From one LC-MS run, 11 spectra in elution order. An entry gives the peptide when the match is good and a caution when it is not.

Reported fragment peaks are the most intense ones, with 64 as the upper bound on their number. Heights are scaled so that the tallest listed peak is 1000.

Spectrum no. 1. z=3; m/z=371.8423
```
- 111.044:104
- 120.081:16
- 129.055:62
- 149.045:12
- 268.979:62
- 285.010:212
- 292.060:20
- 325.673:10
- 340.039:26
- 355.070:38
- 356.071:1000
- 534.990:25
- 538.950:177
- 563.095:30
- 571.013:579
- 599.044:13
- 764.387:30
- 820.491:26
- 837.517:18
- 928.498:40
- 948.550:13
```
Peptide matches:
- RLHNENAEM - 90%
What each peak is: 764.39 = b6 | 325.67 = b5²⁺

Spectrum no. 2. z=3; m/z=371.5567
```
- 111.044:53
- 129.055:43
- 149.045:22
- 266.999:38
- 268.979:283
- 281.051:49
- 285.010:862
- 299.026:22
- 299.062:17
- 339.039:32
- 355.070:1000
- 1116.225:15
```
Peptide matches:
- RPDLKRQSL - 60%
What each peak is: none made

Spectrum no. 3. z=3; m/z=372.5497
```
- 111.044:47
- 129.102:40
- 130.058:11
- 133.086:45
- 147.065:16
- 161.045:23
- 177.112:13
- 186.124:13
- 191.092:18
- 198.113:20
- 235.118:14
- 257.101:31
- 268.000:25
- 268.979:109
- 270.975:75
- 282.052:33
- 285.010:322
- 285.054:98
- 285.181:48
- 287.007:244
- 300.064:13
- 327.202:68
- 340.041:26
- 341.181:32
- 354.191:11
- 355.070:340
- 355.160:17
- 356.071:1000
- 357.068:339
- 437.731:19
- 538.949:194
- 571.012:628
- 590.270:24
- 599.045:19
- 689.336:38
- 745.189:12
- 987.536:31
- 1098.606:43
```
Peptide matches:
- KLGKVNDRW - 90%
What each peak is: 689.34 = y5 | 987.54 = y8 | 590.27 = y4 | 437.73 = y7²⁺

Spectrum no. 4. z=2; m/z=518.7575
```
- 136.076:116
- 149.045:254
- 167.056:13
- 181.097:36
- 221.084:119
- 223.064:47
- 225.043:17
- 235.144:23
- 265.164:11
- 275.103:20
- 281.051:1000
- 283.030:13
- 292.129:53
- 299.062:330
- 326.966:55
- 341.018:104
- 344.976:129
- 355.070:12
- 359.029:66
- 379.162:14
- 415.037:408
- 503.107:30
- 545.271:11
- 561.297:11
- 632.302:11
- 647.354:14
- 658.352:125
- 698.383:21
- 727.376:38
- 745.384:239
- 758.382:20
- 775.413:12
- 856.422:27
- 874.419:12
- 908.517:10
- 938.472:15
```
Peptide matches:
- YQSPTGDRI - 90%
What each peak is: 745.38 = y7 | 658.35 = y6 | 136.08 = immonium Y | 292.13 = b2 | 727.38 = y7-H2O | 856.42 = y8-NH3 | 275.10 = b2-NH3 | 379.16 = b3 | 561.30 = y5

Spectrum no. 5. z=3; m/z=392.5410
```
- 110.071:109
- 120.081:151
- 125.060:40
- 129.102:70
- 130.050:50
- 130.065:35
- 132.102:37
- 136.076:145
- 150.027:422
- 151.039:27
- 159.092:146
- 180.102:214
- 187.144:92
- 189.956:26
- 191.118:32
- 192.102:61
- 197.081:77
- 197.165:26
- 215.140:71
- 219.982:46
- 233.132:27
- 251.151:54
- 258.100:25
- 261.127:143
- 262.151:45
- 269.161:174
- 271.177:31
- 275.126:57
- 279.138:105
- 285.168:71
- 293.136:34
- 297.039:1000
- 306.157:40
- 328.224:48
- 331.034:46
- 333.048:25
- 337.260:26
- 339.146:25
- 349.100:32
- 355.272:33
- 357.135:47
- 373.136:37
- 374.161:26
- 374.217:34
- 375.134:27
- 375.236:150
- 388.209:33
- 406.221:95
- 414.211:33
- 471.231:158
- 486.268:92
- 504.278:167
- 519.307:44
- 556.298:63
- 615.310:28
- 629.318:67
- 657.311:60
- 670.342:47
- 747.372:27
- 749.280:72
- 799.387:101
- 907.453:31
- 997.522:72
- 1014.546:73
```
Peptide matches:
- RQEGWIHHL - 99%
What each peak is: 269.16 = y2 | 471.23 = b4 | 159.09 = immonium W | 110.07 = immonium H | 406.22 = y3 | 285.17 = b2 | 629.32 = a5 | 657.31 = b5 | 251.15 = y2-H2O | 519.31 = y4 | 132.10 = y1 | 414.21 = b3 | 388.21 = y3-H2O | 907.45 = b7

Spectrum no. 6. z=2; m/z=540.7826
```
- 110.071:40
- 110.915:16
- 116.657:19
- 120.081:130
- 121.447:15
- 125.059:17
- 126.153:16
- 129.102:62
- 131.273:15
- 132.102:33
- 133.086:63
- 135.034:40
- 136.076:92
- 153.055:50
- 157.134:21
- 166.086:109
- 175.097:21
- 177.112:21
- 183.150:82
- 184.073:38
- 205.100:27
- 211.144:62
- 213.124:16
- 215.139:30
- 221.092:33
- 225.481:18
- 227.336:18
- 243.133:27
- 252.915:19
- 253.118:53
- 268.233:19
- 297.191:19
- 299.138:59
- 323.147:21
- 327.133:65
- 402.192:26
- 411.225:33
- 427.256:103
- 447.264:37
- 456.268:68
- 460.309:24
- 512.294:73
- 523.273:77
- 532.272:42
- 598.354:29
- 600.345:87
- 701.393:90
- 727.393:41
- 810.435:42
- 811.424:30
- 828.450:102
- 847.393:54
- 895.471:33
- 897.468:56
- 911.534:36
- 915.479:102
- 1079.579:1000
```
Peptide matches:
- KPASITETSF - 99%
What each peak is: 120.08 = immonium F | 166.09 = y1 | 915.48 = b9 | 828.45 = b8 | 897.47 = b9-H2O | 253.12 = y2 | 810.44 = b8-H2O | 532.27 = p-NH3²⁺ | 727.39 = b7 | 811.42 = b8-NH3 | 598.35 = b6 | 297.19 = b3

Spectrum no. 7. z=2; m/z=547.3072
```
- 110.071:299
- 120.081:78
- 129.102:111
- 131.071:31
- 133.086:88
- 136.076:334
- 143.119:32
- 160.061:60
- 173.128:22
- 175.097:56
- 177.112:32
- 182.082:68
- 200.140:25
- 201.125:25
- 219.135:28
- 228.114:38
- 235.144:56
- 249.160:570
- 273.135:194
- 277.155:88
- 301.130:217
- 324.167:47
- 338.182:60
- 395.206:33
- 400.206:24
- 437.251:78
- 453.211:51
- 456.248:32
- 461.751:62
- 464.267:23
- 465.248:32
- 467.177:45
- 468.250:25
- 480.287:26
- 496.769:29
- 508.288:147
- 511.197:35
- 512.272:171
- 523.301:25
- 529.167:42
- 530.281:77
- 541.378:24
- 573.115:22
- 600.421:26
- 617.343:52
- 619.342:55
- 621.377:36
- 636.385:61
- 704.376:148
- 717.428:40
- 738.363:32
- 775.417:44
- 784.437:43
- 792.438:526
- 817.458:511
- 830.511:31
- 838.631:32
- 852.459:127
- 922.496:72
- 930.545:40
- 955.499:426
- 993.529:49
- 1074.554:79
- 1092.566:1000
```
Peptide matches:
- YILSHVAKY - 99%
What each peak is: 249.16 = a2 | 817.46 = y7 | 136.08 = immonium Y | 110.07 = immonium H | 704.38 = y6 | 277.16 = b2 | 437.25 = internal LSHV | 182.08 = y1 | 338.18 = internal LSH | 617.34 = y5 | 324.17 = internal SHV | 784.44 = b7 | 930.55 = y8 | 395.21 = internal SHVA | 480.29 = y4
Further peaks fit a co-eluting peptide: HYGNLGRLY, 2+, precursor 546.78. Ions: 301.13 = b2 | 508.29 = y4 | 621.38 = y5 | 792.44 = y7 | 955.50 = y8

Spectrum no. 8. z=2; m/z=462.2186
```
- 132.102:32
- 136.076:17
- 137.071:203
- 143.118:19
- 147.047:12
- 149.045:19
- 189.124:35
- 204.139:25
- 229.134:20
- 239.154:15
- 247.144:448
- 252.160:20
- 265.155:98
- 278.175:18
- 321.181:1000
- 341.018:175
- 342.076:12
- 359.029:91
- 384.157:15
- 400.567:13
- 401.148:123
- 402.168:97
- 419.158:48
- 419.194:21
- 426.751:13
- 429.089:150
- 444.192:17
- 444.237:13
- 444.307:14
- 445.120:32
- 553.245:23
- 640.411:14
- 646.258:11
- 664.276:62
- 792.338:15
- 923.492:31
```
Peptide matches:
- SPSFNMQL - 40%
- SPMYGQAGL - 20%
Another sequence also explains some of the peaks.
What each peak is under the best match: 664.28 = b6 | 132.10 = y1 | 419.19 = b4 | 792.34 = b7 | 646.26 = b6-H2O

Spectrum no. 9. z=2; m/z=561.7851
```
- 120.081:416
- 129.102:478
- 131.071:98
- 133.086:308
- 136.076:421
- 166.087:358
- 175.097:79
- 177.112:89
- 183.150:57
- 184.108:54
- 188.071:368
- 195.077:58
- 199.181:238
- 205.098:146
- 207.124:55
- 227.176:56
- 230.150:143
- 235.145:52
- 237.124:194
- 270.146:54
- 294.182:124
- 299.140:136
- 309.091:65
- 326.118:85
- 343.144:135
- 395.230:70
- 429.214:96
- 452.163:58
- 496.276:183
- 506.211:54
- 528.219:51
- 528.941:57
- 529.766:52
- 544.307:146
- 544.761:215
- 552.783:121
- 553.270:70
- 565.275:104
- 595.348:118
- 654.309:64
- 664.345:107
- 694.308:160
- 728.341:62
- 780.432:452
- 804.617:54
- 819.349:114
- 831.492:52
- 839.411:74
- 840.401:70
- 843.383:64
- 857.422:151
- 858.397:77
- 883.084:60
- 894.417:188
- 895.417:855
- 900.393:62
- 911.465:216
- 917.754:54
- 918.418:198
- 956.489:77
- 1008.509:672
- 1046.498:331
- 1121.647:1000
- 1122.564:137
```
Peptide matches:
- NPMNAVTTKF - 99%
What each peak is: 1008.51 = y9 | 780.43 = y7 | 120.08 = immonium F | 166.09 = y1 | 911.47 = y8 | 496.28 = y4 | 1122.56 = p | 343.14 = b3 | 294.18 = y2 | 552.78 = p-H2O²⁺ | 595.35 = y5 | 326.12 = b3-NH3 | 553.27 = p-NH3²⁺ | 395.23 = y3 | 728.34 = b7 | 195.08 = b2-NH3 | 184.11 = a2 | 528.22 = b5

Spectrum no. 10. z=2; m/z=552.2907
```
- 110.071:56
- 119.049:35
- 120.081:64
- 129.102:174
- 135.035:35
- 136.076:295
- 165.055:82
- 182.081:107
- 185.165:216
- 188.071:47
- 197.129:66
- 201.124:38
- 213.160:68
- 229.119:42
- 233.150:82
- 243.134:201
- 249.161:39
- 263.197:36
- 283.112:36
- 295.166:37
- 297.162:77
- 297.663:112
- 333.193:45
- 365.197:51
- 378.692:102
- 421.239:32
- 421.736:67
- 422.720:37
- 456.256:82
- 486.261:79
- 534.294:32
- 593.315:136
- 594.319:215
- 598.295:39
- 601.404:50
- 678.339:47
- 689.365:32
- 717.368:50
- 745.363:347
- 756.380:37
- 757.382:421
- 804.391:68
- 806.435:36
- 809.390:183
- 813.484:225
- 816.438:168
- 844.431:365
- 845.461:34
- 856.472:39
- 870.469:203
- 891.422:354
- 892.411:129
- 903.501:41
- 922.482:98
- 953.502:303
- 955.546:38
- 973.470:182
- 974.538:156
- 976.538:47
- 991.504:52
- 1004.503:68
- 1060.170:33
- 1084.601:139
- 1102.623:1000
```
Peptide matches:
- VLSDLDQKW - 90%
What each peak is: 891.42 = y7 | 185.17 = a2 | 213.16 = b2 | 1004.50 = y8 | 804.39 = y6 | 333.19 = y2 | 689.37 = y5

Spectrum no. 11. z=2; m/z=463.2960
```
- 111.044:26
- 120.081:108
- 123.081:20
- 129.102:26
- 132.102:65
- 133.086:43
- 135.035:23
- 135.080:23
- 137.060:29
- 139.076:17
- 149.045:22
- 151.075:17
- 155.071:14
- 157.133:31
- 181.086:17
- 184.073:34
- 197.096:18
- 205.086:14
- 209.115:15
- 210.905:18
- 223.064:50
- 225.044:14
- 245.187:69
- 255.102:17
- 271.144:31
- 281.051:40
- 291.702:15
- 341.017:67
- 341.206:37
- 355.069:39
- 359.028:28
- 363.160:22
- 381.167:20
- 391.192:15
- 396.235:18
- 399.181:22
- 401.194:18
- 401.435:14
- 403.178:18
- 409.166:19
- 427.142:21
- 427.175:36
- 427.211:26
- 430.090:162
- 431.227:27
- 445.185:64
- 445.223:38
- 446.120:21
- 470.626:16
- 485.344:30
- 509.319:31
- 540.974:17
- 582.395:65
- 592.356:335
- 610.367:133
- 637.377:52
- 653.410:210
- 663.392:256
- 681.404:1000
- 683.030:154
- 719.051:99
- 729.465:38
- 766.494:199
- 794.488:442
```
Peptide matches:
- RPAALTALL - 99%
What each peak is: 681.40 = b7 | 794.49 = b8 | 592.36 = b6-H2O | 663.39 = b7-H2O | 653.41 = a7 | 766.49 = a8 | 610.37 = b6 | 245.19 = y2 | 132.10 = y1 | 341.21 = b7²⁺ | 509.32 = b5 | 396.24 = b4

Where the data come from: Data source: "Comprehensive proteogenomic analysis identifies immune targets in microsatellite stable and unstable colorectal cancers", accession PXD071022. The sample was prepared from Homo sapiens. No enzymatic digestion preceded the measurement of these peptides. Instrument for these spectra: Orbitrap Ascend.